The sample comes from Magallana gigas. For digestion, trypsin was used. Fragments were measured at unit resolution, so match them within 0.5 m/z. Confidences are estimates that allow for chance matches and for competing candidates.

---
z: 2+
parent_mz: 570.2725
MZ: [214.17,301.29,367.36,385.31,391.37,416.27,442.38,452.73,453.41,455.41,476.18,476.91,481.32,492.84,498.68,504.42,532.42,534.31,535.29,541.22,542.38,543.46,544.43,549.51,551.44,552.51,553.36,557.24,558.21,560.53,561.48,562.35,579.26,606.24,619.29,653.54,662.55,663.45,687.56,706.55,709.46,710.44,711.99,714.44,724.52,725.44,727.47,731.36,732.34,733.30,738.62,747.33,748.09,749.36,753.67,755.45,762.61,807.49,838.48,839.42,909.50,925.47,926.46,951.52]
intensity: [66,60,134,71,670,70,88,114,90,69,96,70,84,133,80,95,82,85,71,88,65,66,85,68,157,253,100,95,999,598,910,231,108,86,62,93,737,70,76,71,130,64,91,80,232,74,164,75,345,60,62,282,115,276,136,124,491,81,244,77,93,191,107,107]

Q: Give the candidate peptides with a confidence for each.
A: DDANYGLPFK (99%)

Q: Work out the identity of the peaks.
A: 391.37 y3, 504.42 y4, 724.52 y6, 838.48 y7, 909.50 y8, 455.41 y8²⁺, 416.27 b4, 579.26 b5, 749.36 b7, 543.46 y5-H2O, 544.43 y5-NH3, 706.55 y6-H2O, 619.29 b6-NH3, 731.36 b7-H2O, 732.34 b7-NH3, 725.44 y6 iso1, 733.30 b7-NH3 iso1, 839.42 y7 iso1

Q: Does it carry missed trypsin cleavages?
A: Zero.

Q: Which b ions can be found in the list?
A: b4, b5 and b7.